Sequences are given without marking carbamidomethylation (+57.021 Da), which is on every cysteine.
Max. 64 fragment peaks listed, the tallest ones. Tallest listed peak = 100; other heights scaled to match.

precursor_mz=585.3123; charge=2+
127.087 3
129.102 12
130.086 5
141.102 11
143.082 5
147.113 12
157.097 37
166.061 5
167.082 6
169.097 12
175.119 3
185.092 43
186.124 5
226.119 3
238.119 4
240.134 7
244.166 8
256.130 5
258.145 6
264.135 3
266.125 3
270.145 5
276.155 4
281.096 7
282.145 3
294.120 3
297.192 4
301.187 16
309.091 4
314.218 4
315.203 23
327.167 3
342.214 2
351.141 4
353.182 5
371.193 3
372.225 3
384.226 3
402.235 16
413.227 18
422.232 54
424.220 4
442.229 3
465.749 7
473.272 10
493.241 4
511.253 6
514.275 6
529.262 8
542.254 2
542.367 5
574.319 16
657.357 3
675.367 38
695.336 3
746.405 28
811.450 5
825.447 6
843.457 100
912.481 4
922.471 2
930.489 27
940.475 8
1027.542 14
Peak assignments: 147.113 -> y1, 315.203 -> y3, 402.235 -> y4, 473.272 -> y5, 574.319 -> y6, 675.367 -> y7, 746.405 -> y8, 843.457 -> y9, 422.232 -> y9(2+), 930.489 -> y10, 465.749 -> y10(2+), 1027.542 -> y11, 514.275 -> y11(2+), 143.082 -> b2, 240.134 -> b3, 327.167 -> b4, 424.220 -> b5, 129.102 -> y1-18, 130.086 -> y1-17, 297.192 -> y3-18, 384.226 -> y4-18, 657.357 -> y7-18, 825.447 -> y9-18, 413.227 -> y9-18(2+), 912.481 -> y10-18, 141.102 -> int AP-28, 157.097 -> int PS-28, 167.082 -> int PS-18, 169.097 -> int AP, 185.092 -> int PS, 238.119 -> int APS-18, 256.130 -> int APS, 264.135 -> int PSP-18, 270.145 -> int PAT, 282.145 -> int PSP, 353.182 -> int APSP, 371.193 -> int PATT, 442.229 -> int PATTA, 529.262 -> int PATTAS
Possible sequences: {"AAPSPATTASPAK": "near certain"}
PTMs: none
Formula: C50H84N14O18
Calculated mass: 1168.6088 Da
Error: +1.1 ppm
Backbone bonds with an ion: 10 of 12
Organism: Homo sapiens
Neutral mass: 1168.610 Da
Stretches of unproven order: P11-A12

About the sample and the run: The sample was obtained from Homo sapiens. Recorded for this sample: clinical group: histologically normal; time: fetal; material: brain; extract: basic reversed-phase peptide fractionation; method: basic reversed-phase fractionation, LTQ Orbitrap Elite; fraction: 09. Fragmented by HCD.